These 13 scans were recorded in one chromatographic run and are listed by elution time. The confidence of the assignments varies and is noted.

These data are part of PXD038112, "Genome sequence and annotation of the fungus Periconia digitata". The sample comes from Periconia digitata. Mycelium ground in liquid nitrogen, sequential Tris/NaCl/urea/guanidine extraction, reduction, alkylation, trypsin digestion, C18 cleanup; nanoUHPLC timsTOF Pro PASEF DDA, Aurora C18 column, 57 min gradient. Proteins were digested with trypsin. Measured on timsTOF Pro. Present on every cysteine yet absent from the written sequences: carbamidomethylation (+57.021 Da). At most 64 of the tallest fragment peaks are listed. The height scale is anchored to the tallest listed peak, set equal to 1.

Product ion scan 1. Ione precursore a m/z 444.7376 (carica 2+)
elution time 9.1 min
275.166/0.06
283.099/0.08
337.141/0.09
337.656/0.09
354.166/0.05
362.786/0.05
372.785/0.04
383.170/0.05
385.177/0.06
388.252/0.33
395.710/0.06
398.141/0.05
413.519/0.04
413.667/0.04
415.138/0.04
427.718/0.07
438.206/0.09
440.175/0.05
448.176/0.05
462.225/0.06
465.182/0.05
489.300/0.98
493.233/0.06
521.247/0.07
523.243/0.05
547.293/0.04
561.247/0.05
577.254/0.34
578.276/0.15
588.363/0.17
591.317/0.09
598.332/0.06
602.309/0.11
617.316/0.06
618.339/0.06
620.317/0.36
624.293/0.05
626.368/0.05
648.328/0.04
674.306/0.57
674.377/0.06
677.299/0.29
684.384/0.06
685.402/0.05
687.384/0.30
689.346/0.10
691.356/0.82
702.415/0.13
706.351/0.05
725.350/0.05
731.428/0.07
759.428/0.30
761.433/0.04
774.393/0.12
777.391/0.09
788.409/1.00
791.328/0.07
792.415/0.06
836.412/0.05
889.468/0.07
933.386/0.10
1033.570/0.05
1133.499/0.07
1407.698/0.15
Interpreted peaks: y5 at 489.300, y4 at 388.252, y8 at 759.428, y6 at 588.363, y7 at 702.415, b3-H2O at 283.099, y7-H2O at 684.384, y3 at 275.166, b8-NH3 at 725.350
Candidate peptides:
1) EGNVTIGAK - confident
Modified residues: none

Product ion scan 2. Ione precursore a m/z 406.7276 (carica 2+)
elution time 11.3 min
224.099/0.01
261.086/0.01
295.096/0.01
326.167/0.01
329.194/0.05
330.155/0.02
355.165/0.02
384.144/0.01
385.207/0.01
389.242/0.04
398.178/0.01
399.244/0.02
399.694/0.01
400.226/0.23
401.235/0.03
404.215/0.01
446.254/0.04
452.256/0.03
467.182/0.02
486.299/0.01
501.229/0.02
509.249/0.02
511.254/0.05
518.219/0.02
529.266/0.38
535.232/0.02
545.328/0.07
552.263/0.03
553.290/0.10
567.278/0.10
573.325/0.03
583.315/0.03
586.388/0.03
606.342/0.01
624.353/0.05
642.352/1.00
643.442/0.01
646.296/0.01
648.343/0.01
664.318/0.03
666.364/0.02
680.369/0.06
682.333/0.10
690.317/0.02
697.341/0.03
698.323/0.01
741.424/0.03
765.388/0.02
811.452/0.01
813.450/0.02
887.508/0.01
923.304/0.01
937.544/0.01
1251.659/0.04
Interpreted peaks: y6 at 642.352, y5 at 529.266, y4 at 400.226, y5-H2O at 511.254, y6-H2O at 624.353, y3 at 329.194, y7 at 741.424
Candidate peptides:
1) AVLEAGPR - fairly confident
Modified residues: none

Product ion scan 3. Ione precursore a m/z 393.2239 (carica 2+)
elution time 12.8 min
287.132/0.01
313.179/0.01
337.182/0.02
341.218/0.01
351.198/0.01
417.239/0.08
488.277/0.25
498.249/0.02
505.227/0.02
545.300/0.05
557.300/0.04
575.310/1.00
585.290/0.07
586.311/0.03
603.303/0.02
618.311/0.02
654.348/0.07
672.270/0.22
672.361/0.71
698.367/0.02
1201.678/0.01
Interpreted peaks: y5 at 575.310, y6 at 672.361, y4 at 488.277, y3 at 417.239, y6-H2O at 654.348, y5-H2O at 557.300, y2-NH3 at 287.132, b4-H2O at 351.198
Candidate peptides:
1) LPSAIER - fairly confident
Modified residues: none

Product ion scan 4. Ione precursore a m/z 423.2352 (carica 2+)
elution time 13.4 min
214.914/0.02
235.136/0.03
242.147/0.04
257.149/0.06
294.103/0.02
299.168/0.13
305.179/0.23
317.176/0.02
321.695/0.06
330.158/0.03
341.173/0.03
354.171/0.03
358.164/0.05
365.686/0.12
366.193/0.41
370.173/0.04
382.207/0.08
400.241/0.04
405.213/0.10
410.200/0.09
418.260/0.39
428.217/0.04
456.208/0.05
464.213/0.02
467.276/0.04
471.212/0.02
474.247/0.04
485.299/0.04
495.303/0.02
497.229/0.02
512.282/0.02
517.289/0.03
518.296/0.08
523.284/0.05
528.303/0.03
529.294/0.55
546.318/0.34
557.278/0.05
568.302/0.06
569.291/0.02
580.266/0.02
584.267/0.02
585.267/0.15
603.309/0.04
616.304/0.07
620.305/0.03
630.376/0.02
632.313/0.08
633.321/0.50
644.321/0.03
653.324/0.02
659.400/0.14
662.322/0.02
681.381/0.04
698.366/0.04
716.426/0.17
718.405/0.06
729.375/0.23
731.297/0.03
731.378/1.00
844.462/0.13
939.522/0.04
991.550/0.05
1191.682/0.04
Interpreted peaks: y5-NH3 at 529.294, y4 at 418.260, y5 at 546.318, y3 at 305.179, y7 at 716.426, y6 at 659.400, int. GLQ at 299.168, b4-H2O at 410.200, y6-NH3 2+ at 321.695, b5-H2O at 523.284, b4 at 428.217, y5-H2O at 528.303
Candidate peptides:
1) EGLQLASK - fairly confident
Modified residues: none

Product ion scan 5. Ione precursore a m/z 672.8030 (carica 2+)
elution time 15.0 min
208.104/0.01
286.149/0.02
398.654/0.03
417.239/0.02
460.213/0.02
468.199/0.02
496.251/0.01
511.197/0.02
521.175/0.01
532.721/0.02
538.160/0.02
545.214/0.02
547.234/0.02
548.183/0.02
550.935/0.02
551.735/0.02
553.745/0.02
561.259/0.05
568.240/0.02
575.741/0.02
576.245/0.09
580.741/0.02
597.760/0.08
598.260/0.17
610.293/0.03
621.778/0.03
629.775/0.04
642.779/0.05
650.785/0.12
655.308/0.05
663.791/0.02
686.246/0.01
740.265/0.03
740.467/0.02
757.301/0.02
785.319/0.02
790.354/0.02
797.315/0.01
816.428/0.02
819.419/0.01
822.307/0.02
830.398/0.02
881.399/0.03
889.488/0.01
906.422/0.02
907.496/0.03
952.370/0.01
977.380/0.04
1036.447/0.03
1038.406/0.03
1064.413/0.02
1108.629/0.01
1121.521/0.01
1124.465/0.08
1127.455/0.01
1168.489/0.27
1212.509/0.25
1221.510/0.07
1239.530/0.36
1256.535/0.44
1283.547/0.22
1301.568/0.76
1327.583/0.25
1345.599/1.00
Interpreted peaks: none made
Candidate peptides: none found

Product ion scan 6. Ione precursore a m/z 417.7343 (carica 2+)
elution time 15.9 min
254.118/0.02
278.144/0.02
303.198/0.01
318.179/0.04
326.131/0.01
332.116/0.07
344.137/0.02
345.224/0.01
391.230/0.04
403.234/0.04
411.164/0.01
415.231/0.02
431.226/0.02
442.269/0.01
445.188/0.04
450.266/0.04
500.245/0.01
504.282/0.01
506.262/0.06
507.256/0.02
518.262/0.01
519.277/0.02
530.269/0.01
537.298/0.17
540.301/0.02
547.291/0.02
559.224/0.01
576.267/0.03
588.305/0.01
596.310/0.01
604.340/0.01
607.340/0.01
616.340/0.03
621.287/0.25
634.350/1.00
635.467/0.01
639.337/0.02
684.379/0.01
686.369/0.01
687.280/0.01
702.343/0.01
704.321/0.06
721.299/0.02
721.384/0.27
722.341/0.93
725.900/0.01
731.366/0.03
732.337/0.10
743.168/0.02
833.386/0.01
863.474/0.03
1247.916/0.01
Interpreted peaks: y6 at 634.350, y7 at 721.384, y5 at 537.298, y4 at 450.266, y6-H2O at 616.340, int. PSFV at 431.226, y3 at 303.198
Candidate peptides:
1) ISPSFVGK - fairly confident
Modified residues: none

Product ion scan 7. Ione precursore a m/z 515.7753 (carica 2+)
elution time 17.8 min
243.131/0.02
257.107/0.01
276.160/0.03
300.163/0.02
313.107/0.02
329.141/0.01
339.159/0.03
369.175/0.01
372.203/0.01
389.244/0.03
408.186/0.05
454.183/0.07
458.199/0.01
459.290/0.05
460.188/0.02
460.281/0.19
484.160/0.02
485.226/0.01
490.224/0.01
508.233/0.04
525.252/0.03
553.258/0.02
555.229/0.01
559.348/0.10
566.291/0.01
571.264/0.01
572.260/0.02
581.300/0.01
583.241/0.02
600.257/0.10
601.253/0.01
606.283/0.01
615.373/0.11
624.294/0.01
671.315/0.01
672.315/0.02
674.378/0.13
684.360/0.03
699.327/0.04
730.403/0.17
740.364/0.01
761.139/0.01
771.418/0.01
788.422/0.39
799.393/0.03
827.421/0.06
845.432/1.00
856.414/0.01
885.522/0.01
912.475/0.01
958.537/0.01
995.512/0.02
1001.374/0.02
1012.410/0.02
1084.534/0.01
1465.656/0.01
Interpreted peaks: y7 at 788.422, y4 at 460.281, y6 at 674.378, y5 at 559.348, b4-H2O at 454.183, y2 at 276.160, y3 at 389.244, b3-H2O at 339.159, b5-H2O at 553.258, b2 at 243.131, b6-H2O at 624.294, int. NDV at 329.141, b5 at 571.264
Candidate peptides:
1) ELNDVAITR - fairly confident
Modified residues: none

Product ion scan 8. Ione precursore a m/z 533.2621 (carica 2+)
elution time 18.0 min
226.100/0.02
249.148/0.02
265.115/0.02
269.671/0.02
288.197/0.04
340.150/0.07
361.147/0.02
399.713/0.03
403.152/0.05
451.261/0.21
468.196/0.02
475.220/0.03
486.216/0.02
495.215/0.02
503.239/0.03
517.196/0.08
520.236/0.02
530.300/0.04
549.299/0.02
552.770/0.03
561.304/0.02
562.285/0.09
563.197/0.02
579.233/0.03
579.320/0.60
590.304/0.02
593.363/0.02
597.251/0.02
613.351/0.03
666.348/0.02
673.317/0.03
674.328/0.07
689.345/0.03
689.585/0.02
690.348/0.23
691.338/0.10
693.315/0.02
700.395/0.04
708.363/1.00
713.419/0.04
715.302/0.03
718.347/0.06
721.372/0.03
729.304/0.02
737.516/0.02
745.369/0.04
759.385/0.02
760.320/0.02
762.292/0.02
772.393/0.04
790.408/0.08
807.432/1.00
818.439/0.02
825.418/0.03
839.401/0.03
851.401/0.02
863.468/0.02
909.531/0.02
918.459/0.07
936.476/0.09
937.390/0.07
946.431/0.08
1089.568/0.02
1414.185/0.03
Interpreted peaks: y5 at 708.363, y6 at 807.432, y4 at 579.320, y5-H2O at 690.348, y3 at 451.261, y5-NH3 at 691.338, y7 at 936.476, y6-NH3 at 790.408, y7-H2O at 918.459, b3-H2O at 340.150, y2 at 288.197, int. EVEQ at 486.216, b6-H2O at 760.320, b5-H2O at 597.251, int. VEQY at 520.236
Candidate peptides:
1) EEVEQYIR - confident
Modified residues: none

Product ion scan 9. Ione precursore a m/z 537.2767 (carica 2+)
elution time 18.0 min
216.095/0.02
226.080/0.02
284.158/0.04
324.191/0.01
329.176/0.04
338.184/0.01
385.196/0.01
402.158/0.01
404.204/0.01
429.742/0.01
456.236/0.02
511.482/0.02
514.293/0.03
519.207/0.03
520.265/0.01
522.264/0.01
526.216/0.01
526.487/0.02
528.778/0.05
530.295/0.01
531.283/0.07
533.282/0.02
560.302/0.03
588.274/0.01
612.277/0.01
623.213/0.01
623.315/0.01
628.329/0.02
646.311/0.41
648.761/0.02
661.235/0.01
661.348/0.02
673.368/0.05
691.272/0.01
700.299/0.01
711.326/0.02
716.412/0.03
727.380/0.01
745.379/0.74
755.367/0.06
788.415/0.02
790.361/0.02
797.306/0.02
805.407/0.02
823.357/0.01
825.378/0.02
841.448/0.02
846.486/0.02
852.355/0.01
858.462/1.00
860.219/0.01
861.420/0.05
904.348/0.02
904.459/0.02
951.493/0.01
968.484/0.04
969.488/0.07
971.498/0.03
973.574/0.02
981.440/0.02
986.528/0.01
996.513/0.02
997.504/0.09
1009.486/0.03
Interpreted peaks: y7 at 858.462, y6 at 745.379, y5 at 646.311, y4 at 531.283, y8-NH3 at 969.488, precursor-NH3 2+ at 528.778, b3 at 329.176, b2 at 216.095, y7-NH3 at 841.448, y6-H2O at 727.380, y7 2+ at 429.742, y8 at 986.528
Candidate peptides:
1) SQIVDQLDR - leaning

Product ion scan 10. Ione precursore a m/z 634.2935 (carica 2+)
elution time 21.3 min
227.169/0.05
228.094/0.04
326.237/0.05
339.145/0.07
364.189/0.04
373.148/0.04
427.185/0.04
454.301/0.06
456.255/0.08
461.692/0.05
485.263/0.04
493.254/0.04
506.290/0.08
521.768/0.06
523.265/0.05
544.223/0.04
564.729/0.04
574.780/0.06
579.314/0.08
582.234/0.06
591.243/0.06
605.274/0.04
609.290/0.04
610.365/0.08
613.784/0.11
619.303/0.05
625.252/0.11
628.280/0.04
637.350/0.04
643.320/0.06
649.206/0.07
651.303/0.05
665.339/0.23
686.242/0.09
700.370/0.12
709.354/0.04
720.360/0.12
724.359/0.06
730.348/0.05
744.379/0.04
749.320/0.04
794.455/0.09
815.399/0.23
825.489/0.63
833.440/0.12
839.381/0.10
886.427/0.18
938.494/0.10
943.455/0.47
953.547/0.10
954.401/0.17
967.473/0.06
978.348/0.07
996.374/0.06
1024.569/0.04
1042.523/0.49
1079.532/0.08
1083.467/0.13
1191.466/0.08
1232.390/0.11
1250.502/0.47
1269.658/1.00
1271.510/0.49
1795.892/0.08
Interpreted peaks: y8 at 954.401, y9 at 1083.467, y7 at 839.381, y4 at 506.290, y6 at 724.359, b5 at 544.223, y5 at 637.350
Candidate peptides:
1) AIEDDSMPVYK - fairly confident
Modified residues: none

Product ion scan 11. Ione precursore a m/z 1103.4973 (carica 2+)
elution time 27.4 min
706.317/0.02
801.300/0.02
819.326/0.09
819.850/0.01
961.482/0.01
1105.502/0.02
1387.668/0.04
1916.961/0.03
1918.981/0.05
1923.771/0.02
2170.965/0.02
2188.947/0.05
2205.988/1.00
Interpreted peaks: precursor at 2205.988, b8 at 819.326, y13 at 1387.668, y6 at 706.317
Candidate peptides:
1) CDGSQTGIPASQLNAIDDSEK - tentative

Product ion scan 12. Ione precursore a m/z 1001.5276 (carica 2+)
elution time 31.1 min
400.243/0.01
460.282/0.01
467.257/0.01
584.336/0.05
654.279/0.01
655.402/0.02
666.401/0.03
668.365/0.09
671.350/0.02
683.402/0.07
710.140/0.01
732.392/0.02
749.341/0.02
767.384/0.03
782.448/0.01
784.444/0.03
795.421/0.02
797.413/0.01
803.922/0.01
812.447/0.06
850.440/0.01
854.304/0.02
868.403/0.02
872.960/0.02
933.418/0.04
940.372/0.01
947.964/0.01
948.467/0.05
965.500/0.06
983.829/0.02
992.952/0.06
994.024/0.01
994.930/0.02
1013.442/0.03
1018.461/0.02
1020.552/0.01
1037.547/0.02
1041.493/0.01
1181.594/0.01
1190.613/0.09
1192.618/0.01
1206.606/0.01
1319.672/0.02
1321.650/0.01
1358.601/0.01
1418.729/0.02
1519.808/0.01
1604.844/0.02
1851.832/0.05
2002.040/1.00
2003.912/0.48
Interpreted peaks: none made
Candidate peptides: no confident match

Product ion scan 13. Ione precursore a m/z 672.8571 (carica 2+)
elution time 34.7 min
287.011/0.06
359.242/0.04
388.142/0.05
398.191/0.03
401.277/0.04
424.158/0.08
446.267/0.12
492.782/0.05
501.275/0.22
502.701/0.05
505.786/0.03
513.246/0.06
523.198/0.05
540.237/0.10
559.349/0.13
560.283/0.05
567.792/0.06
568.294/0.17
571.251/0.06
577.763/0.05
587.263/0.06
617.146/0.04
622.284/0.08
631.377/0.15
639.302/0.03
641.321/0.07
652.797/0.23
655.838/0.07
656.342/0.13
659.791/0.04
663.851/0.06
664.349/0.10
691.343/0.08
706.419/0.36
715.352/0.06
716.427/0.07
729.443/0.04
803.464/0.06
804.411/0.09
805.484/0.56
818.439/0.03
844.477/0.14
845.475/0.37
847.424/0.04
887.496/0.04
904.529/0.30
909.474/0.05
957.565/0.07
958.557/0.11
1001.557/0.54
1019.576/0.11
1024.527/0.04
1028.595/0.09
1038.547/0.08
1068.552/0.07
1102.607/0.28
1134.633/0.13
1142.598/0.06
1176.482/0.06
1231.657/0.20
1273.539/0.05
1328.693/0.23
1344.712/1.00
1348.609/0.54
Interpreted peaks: precursor at 1344.712, y7 at 805.484, y9-H2O at 1001.557, y6 at 706.419, y5 at 559.349, y4 at 446.267, y9 at 1019.576, precursor-NH3 2+ at 664.349, b5 at 540.237, precursor-H2O 2+ at 663.851, b6 at 639.302
Candidate peptides:
1) NPNDVVFLSALR - fairly confident
Modified residues: none